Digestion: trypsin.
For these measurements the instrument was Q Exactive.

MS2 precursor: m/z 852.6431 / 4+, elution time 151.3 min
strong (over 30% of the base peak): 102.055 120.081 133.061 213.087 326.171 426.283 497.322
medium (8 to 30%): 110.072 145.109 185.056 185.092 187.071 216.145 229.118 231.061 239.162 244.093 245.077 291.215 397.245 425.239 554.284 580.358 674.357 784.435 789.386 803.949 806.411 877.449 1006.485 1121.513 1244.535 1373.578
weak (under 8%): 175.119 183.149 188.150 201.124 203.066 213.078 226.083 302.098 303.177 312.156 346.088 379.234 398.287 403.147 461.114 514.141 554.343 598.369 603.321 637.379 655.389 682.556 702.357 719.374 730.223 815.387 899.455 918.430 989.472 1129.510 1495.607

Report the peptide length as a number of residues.
It contains 29 residues.

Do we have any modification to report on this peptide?
Yes. Mods: an iTRAQ 4-plex tag on the N-terminus and an iTRAQ 4-plex tag on K25.

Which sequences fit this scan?
(itraq4)-APLATGEDDDDEVPDLVENFDEASK(itraq4)NEAN
Chance of being right: 98%
Next best: n/a

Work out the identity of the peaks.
{"133.061": "y1", "719.374": "y5", "806.411": "y6", "877.449": "y7", "1006.485": "y8", "1121.513": "y9", "216.145": "b1", "426.283": "b3", "497.322": "b4", "598.369": "b5", "655.389": "b6", "784.435": "b7", "899.455": "b8", "1129.510": "b10", "1244.535": "b11", "1373.578": "b12", "187.071": "y2-17", "702.357": "y5-17", "789.386": "y6-17", "989.472": "y8-17", "580.358": "b5-18", "637.379": "b6-18", "188.150": "a1", "398.287": "a3", "185.092": "internal-PD-28", "201.124": "internal-EV-28", "203.066": "internal-DD-28", "213.087": "internal-PD", "226.083": "internal-EN-18", "229.118": "internal-EV", "231.061": "internal-DD", "244.093": "internal-EN", "245.077": "internal-ED", "302.098": "internal-GED", "312.156": "internal-VPD", "326.171": "internal-EVP", "346.088": "internal-DDD", "403.147": "internal-TGED", "425.239": "internal-VPDL", "461.114": "internal-DDDD", "554.284": "internal-PDLVE", "603.321": "internal-SK(itraq4)NE", "102.055": "imm(E)", "120.081": "imm(F)", "145.109": "cleaved tag"}